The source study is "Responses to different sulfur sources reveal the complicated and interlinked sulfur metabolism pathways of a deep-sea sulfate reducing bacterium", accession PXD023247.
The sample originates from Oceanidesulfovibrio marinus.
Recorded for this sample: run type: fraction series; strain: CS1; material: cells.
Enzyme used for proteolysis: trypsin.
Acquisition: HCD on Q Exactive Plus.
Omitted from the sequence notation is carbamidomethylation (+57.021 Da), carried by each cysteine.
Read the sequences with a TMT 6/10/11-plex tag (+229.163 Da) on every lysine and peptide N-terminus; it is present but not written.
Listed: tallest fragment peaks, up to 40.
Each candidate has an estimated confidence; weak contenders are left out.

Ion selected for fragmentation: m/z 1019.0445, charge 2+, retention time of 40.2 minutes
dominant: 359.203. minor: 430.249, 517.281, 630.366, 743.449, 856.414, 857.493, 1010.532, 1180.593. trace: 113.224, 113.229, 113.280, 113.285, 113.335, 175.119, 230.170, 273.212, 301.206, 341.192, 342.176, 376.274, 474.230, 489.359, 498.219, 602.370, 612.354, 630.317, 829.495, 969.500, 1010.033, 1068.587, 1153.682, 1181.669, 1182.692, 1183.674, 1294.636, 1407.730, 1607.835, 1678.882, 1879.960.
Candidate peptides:
  AESILNPNLPEGVDPSR (near certain)
Calculated monoisotopic mass: 2036.0741 Da; Precursor error: +0.2 ppm; Matched intensity: 92%; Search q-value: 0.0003; Taxon: Oceanidesulfovibrio marinus; Precursor neutral mass: 2036.074 Da; Stretches of unproven order: P7-N8, P10-E11, G12-V13, P15-S16
Annotation: 175.119 [y1]; 359.203 [y3]; 474.230 [y4]; 630.317 [y6]; 856.414 [y8]; 969.500 [y9]; 1180.593 [y11]; 1294.636 [y12]; 1407.730 [y13]; 1607.835 [y15]; 301.206 [b1]; 430.249 [b2]; 517.281 [b3]; 630.366 [b4]; 743.449 [b5]; 857.493 [b6]; 1068.587 [b8]; 1181.669 [b9]; 1678.882 [b14]; 341.192 [y3-18]; 342.176 [y3-17]; 612.354 [b4-18]; 273.212 [a1]; 602.370 [a4]; 829.495 [a6]; 1153.682 [a9]; 1010.033 [p-18^2+]; 1010.532 [p-17^2+]; 498.219 [int(PEGVD)]; 230.170 [tag ion]